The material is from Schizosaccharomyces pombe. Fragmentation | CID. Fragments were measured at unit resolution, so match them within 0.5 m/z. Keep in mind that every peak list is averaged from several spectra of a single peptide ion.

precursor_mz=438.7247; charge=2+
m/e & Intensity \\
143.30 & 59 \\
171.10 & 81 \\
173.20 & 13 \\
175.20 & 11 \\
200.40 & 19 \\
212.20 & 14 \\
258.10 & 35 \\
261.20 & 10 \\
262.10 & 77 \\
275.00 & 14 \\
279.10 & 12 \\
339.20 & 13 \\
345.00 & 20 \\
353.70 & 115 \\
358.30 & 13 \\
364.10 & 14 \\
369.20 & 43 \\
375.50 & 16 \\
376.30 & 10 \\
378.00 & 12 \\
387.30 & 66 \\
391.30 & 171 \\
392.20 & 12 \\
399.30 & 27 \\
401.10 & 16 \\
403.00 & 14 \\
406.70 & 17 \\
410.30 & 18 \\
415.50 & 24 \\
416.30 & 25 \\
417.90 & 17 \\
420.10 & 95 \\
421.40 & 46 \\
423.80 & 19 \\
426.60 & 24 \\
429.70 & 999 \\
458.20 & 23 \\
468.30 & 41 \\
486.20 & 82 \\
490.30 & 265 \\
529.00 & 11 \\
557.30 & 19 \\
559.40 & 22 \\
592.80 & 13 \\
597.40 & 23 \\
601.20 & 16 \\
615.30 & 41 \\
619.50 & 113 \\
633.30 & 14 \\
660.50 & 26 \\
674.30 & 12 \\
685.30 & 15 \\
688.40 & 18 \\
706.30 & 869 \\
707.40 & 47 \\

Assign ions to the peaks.
- y2 +SR, 262.10
- y3 +E, 391.30
- y4 +V, 490.30
- y6 +SE, 706.30
- y6++, 353.70
- b2 +GI, 171.10
- b3 +S, 258.10
- b4 +E, 387.30
- b5 +V, 486.20
- b6 +E, 615.30
- b4-H2O, 369.20
- b5-H2O, 468.30
- b6-H2O, 597.40
- a5, 458.20
- prec-H2O++, 429.70
- y3 iso1, 392.20
- y6 iso1, 707.40

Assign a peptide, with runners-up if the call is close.
GISEVESR (secure, 99%)

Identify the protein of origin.
Intermembrane lipid transfer protein vps1302 (vps1302, O42926), residues 1010 to 1017.